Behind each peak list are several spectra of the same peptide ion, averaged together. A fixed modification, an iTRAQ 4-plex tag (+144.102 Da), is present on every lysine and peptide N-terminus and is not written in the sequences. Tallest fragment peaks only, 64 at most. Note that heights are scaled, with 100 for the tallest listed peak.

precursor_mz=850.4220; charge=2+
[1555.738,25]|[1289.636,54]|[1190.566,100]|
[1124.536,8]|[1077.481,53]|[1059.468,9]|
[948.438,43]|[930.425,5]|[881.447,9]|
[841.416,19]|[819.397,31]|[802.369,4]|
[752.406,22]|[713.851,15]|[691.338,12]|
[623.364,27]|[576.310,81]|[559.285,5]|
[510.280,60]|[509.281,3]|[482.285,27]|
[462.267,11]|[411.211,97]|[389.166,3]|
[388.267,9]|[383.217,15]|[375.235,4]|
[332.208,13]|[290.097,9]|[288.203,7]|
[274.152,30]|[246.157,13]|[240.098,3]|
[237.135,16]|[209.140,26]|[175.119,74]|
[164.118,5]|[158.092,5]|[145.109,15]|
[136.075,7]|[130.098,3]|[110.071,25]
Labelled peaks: immonium H at 110.07 | tag ion at 145.11 | y1-NH3 at 158.09 | y1 at 175.12 | int(HV-CO) at 209.14 | int(HV) at 237.14 | a1 at 246.16 | b1 at 274.15 | y2 at 288.20 | y3 at 375.24 | a2 at 383.22 | b2 at 411.21 | y4 at 462.27 | a3 at 482.29 | b3 at 510.28 | y5-NH3 at 559.29 | y5 at 576.31 | b4 at 623.36 | y6 at 691.34 | y12^2 at 713.85 | b5 at 752.41 | y7-NH3 at 802.37 | y7 at 819.40 | parent-H2O^2 at 841.42 | b6 at 881.45 | y8-H2O at 930.43 | y8 at 948.44 | y9-H2O at 1059.47 | y9 at 1077.48 | b8 at 1124.54 | y10 at 1190.57 | y11 at 1289.64
Rank 1: EHVLEEQDNSSIR [99%]
Chemical formula: C67[13C]3H114N21[15N]O27

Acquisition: Organism: Plasmodium falciparum. Ions fragmented via HCD.